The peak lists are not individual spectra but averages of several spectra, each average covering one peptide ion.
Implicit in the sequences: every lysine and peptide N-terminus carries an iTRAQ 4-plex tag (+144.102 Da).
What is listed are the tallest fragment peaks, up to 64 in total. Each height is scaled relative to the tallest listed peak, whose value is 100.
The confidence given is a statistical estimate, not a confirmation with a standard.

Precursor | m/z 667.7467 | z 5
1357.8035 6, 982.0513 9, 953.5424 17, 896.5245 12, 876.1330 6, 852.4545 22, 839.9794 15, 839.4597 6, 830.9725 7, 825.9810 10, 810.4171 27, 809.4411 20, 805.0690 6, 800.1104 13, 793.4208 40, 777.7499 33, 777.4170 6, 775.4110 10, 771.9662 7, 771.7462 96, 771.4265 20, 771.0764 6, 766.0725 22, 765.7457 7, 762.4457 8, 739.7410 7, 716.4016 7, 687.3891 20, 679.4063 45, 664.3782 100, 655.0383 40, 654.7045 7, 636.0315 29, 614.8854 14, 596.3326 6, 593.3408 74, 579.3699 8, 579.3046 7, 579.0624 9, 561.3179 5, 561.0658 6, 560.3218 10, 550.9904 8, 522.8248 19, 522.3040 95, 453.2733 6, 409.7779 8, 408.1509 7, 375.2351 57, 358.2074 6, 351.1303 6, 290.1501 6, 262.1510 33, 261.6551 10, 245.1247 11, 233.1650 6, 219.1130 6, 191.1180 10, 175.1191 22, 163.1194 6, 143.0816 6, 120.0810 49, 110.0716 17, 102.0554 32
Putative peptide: KEKPELAEPSHLNGPSS(ph)DLEAAFLSR [0.60]; else KEKPELAEPSHLNGPS(ph)SDLEAAFLSR [0.40]
The fragments leave the site open.
Protein: Serine/threonine-protein kinase WNK1 (Wnk1, P83741)
Position in protein: 1991-2016
Organism: Mus musculus
Ion assignments for the leading candidate: 102.0554 = immonium E; 110.0716 = immonium H; 120.0810 = immonium F; 143.0816 = internal-AA; 175.1191 = y1; 191.1180 = internal-AF-CO; 219.1130 = internal-AF; 245.1247 = y2-NH3; 261.6551 = y4 2+; 262.1510 = y2; 290.1501 = internal-AAF; 358.2074 = y3-NH3; 375.2351 = y3; 409.7779 = b3 2+; 453.2733 = b8 3+; 522.3040 = y4; 522.8248 = b5 2+; 560.3218 = b11 3+; 579.3699 = b6 2+; 593.3408 = y5; 614.8854 = b7 2+; 636.0315 = b13 3+; 655.0383 = b14 3+; 664.3782 = y6; 679.4063 = b8 2+; 687.3891 = b15 3+; 716.4016 = b16 3+; 762.4457 = b10-H2O 2+; 775.4110 = y7-H2O; 793.4208 = y7; 830.9725 = b11-H2O 2+; 839.9794 = b11 2+; 896.5245 = b12 2+; 953.5424 = b13 2+; 982.0513 = b14 2+; 1357.8035 = b8

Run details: Sample: Mus musculus. Frag. method: HCD.